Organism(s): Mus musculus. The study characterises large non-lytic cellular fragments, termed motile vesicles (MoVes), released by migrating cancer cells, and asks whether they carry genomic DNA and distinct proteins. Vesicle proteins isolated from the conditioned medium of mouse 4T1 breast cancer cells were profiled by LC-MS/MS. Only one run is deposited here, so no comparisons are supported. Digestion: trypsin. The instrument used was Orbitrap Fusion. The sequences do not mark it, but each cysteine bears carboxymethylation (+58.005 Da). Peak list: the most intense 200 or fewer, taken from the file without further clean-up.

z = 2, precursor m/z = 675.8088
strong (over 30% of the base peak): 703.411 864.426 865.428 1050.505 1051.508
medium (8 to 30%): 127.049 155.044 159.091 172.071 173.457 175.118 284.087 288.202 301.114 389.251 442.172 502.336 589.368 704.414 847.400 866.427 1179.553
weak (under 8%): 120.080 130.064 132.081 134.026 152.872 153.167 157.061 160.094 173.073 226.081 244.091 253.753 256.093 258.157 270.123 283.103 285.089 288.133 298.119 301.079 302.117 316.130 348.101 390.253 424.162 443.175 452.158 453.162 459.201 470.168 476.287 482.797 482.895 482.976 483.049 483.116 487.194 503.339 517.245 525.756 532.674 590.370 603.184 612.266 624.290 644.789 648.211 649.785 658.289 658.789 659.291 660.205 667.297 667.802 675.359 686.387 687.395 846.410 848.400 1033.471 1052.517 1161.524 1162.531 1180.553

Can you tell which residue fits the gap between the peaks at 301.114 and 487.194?
The difference is 186.080, which corresponds to tryptophan (W), residue mass 186.079.

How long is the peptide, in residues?
It has 11 residues.

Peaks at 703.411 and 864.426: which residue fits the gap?
The separation is 161.015, consistent with cysteine (C) with carboxymethylation at residue mass 161.015.

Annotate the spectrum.
155.044 b2-17, 159.091 imm(W), 160.094 imm(W) M+1, 172.071 b2, 173.073 b2 M+1, 175.118 y1, 226.081 internal-NE-18, 244.091 internal-NE, 283.103 b3-18, 284.087 b3-17, 285.089 b3-17 M+1, 288.133 internal-EW-28, 288.202 y2, 298.119 internal-EW-18, 301.114 b3, 302.117 b3 M+1, 316.130 internal-EW, 348.101 internal-WC, 389.251 y3, 390.253 y3 M+1, 459.201 a4, 470.168 b4-17, 487.194 b4, 502.336 y4, 503.339 y4 M+1, 517.245 y8-17^2, 525.756 y8^2, 589.368 y5, 590.370 y5 M+1, 648.211 b5, 667.297 p-17^2, 667.802 p-17^2 M+1, 686.387 y6-17, 687.395 y6-17 M+1, 703.411 y6, 704.414 y6 M+1, 846.410 y7-18, 847.400 y7-17, 848.400 y7-17 M+1, 864.426 y7, 865.428 y7 M+1, 866.427 y7 M+2, 1033.471 y8-17, 1050.505 y8, 1051.508 y8 M+1, 1052.517 y8 M+2, 1162.531 y9-17, 1179.553 y9, 1180.553 y9 M+1

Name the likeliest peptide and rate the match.
GNEWCNSLTIR, confident